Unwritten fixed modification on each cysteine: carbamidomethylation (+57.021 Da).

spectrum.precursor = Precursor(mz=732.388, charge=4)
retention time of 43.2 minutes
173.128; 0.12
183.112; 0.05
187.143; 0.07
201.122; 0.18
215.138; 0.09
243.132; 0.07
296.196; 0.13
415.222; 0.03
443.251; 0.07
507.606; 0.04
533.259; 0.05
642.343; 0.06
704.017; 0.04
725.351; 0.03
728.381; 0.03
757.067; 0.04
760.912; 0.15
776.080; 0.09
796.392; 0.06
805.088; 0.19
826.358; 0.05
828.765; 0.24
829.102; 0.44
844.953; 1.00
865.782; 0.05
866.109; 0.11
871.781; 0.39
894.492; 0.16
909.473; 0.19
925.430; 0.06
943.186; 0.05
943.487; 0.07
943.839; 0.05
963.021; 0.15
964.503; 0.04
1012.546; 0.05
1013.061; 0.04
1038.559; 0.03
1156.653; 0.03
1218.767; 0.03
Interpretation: VTIEASGSSAVHVPAPGGAPPIRIEPSSSR - 0.90
Mods: none; Monoisotopic mass: 2925.5308 Da; Bond coverage: 12 of 29; Protein match: Basement membrane-specific heparan sulfate proteoglycan core protein (HSPG2, P98160); Location: 2808-2837; Observed mass: 2925.523 Da
Ions assigned: y17++ (844.953) | y26+++ M+1 (829.102) | y27+++ (871.781) | y26+++ (828.765) | y25+++ (805.088) | y28+++ (909.473) | b2 (201.122) | y18++ (894.492) | y19++ (963.021) | y15++ (760.912) | b3-H2O (296.196) | a2 (173.128) | y24+++ (776.080) | int TI (215.138) | int IE (243.132) | int TI-CO (187.143) | b4 (443.251) | y19+++ (642.343) | b2-H2O (183.112) | y5 (533.259) | y20++ (1012.546) | y15+++ (507.606) | y23+++ (757.067)

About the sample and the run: The specimen is from Homo sapiens. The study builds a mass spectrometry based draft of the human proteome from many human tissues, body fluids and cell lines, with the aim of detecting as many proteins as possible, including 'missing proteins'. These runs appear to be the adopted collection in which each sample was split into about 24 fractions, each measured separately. The fragmentation method was HCD.